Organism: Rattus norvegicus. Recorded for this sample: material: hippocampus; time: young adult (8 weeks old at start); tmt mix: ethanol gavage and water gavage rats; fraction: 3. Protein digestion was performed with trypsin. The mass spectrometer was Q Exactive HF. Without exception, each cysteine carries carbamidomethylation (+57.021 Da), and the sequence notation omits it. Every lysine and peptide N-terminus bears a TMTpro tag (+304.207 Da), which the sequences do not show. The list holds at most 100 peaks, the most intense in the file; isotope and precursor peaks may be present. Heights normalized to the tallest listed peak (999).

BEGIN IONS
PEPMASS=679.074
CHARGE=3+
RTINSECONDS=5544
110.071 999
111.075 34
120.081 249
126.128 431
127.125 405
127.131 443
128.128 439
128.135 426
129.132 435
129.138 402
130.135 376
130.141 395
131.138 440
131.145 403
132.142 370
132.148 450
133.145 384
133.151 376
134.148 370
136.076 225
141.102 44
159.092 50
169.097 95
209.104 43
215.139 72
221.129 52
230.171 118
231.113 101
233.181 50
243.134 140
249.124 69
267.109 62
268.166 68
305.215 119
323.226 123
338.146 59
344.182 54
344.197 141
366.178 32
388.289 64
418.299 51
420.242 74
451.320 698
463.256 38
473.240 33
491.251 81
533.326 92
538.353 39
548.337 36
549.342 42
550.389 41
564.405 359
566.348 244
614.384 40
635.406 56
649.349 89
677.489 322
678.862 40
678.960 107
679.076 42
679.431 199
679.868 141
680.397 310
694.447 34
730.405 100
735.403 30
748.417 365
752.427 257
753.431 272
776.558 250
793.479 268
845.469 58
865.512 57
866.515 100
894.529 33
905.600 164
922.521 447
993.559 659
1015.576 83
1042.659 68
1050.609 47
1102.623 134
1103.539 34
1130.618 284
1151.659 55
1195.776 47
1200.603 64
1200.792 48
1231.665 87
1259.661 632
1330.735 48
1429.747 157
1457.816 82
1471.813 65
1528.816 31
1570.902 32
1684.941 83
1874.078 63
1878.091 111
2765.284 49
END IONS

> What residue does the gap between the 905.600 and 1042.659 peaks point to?
The gap amounts to 137.059; the matching residue is histidine (H) at residue mass 137.059.

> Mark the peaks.
* 110.071 = H immonium
* 111.075 = H immonium iso1
* 120.081 = F immonium
* 126.128 = reporter
* 127.125 = reporter
* 127.131 = reporter
* 128.128 = reporter
* 128.135 = reporter
* 129.132 = reporter
* 129.138 = reporter
* 130.135 = reporter
* 130.141 = reporter
* 131.138 = reporter
* 131.145 = reporter
* 132.142 = reporter
* 132.148 = reporter
* 133.145 = reporter
* 133.151 = reporter
* 134.148 = reporter
* 209.104 = int AH
* 215.139 = int LE-CO
* 243.134 = int LE
* 267.109 = int HE
* 305.215 = cleaved tag
* 338.146 = int EAH
* 366.178 = int HEV
* 420.242 = b1
* 451.320 = y1
* 533.326 = b2
* 564.405 = y2
* 679.076 = parent³⁺
* 776.558 = y4
* 793.479 = b4
* 894.529 = a5
* 905.600 = y5
* 922.521 = b5
* 993.559 = b6
* 1042.659 = y6
* 1102.623 = a7
* 1130.618 = b7
* 1231.665 = a8
* 1259.661 = b8
* 1471.813 = b10

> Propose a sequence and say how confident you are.
DLFLEAHEVILK
Match probability: 99%